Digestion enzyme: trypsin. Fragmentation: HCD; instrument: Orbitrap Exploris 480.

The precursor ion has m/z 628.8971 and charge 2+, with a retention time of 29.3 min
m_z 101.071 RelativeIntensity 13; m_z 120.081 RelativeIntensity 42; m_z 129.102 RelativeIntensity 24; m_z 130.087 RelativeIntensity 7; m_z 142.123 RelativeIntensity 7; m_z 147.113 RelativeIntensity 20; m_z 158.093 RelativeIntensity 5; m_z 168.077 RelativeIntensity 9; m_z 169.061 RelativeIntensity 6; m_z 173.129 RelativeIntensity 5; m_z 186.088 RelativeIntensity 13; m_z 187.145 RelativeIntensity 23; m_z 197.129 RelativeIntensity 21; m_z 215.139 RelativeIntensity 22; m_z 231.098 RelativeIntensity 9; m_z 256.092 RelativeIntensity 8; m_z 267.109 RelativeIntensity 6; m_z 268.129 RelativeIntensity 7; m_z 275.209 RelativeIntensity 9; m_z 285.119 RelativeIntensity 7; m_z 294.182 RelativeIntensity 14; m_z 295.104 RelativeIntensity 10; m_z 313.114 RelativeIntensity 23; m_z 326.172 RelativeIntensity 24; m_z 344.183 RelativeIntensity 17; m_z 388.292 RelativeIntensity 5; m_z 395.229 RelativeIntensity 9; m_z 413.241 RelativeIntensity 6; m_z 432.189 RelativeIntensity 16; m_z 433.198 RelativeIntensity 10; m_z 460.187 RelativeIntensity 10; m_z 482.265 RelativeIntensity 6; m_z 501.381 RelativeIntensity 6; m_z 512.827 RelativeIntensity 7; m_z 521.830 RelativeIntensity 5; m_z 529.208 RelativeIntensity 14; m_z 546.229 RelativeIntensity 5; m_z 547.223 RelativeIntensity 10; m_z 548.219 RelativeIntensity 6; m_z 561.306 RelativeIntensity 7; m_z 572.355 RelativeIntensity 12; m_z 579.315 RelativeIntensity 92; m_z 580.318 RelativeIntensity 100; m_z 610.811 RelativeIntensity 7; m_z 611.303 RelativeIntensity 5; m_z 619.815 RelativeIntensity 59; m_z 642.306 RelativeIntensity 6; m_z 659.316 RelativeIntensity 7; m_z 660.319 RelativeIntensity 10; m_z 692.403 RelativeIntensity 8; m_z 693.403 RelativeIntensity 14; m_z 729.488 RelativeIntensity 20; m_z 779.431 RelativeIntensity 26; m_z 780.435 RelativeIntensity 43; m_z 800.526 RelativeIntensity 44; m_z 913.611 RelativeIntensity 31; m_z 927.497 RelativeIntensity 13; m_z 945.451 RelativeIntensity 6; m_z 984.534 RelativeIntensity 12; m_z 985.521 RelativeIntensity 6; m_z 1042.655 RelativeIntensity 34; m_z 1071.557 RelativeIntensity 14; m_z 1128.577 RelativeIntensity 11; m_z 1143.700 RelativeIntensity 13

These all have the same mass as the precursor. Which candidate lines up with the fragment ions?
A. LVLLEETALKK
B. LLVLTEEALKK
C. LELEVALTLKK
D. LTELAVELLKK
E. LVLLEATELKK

D: LTELAVELLKK.

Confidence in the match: near certain, 99%
Ions assigned:
129.10	y1-H2O
130.09	y1-NH3
147.11	y1
187.15	a2
197.13	b2-H2O
215.14	b2
275.21	y2
326.17	b3-H2O
344.18	b3
388.29	y3
413.24	internal ELAV
501.38	y4
512.83	y9-H2O(2+)
521.83	y9(2+)
572.36	y10(2+)
729.49	y6
800.53	y7
913.61	y8
1042.66	y9
1143.70	y10
Looks chimeric with: QGSGFSIPSTFK, 2+, precursor 628.32. Ions: b2 186.09, y2 294.18, y3 395.23, y4 482.27, y5 579.32, y6 692.40, y7 779.43